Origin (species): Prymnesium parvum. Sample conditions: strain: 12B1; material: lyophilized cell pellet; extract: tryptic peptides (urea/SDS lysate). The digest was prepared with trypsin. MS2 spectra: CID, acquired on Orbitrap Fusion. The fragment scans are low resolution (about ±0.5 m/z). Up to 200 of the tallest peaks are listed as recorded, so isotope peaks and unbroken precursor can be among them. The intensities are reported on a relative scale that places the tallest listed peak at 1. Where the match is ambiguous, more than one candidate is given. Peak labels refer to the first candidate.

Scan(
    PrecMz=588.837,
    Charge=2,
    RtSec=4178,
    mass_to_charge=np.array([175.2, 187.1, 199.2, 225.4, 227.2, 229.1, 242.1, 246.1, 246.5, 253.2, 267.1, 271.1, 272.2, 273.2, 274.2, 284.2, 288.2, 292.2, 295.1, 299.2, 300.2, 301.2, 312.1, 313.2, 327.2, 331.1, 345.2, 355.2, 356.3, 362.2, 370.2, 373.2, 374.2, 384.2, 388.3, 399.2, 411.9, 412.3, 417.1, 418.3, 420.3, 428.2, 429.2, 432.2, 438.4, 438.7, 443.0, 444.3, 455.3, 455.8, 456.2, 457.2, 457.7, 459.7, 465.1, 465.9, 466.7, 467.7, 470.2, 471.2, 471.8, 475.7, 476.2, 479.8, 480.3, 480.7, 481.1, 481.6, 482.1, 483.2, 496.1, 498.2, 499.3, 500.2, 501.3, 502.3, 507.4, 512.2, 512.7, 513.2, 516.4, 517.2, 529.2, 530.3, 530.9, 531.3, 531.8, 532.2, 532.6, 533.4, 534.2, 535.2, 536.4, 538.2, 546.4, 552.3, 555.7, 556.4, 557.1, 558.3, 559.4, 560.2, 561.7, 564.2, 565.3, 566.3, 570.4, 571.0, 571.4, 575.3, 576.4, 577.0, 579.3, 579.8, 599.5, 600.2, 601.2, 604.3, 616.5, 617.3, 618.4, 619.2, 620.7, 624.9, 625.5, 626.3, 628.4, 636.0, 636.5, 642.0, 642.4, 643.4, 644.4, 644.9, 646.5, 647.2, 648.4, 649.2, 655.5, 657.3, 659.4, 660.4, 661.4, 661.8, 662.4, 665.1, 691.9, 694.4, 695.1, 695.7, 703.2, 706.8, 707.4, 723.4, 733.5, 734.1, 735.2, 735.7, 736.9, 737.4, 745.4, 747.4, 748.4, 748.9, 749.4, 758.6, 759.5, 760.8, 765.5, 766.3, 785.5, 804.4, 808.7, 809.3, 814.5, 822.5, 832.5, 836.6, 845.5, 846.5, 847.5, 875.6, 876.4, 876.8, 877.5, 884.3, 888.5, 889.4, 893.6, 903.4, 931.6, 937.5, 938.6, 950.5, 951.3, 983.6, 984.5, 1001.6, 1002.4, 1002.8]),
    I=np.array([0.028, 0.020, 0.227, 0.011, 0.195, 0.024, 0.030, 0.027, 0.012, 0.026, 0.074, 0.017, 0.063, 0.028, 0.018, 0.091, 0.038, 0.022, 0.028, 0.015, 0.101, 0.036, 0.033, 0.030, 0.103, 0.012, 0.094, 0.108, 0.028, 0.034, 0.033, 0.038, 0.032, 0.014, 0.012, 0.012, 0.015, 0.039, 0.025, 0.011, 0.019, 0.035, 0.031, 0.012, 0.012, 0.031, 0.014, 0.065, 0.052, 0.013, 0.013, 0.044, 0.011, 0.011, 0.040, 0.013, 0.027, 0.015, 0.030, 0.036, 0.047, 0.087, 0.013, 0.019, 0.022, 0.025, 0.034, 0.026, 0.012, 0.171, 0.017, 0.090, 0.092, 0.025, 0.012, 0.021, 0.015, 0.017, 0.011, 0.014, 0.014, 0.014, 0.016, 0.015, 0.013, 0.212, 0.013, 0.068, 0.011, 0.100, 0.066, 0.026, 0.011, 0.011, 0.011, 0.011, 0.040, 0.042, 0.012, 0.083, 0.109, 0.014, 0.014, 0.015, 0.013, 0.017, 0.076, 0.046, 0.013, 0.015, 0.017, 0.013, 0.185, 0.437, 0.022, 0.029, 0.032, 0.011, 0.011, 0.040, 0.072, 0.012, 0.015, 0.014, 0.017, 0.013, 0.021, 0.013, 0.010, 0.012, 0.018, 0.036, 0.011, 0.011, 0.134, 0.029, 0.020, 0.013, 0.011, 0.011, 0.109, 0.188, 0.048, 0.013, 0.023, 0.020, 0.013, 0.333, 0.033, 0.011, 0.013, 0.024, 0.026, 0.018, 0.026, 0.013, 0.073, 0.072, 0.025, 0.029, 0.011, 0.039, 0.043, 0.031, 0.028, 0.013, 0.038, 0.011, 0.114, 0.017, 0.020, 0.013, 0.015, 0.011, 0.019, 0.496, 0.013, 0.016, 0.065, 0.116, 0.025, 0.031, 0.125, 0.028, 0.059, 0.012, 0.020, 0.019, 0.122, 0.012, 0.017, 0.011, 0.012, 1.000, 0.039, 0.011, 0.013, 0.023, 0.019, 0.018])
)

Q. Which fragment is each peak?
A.
175.2 → y1
199.2 → a2
227.2 → b2
246.1 → y2
284.2 → b3
327.2 → y3-H2O or a4
345.2 → y3
355.2 → b4
356.3 → b4 M+1
412.3 → b5
444.3 → y4
475.7 → y10^2
483.2 → b6
531.3 → y5
579.8 → p-H2O^2
628.4 → b7-H2O
646.5 → b7
694.4 → y6
733.5 → b8
747.4 → y7-H2O
748.4 → y7-NH3
765.5 → y7
766.3 → y7 M+1
822.5 → y8
876.4 → y9-NH3
893.6 → y9
950.5 → y10

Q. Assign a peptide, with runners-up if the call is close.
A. LIGAGAYSVVAR (0.99)

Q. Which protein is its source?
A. Protein kinase domain-containing protein (AB1Y20_001754, A0AB34KEG3), residues 29 to 40.

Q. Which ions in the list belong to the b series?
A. b2, b3, b4, b5, b6, b7 and b8.

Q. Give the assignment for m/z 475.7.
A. m/z 475.7, ion y10^2, the last 10 residues (GAGAYSVVAR), charge 2+.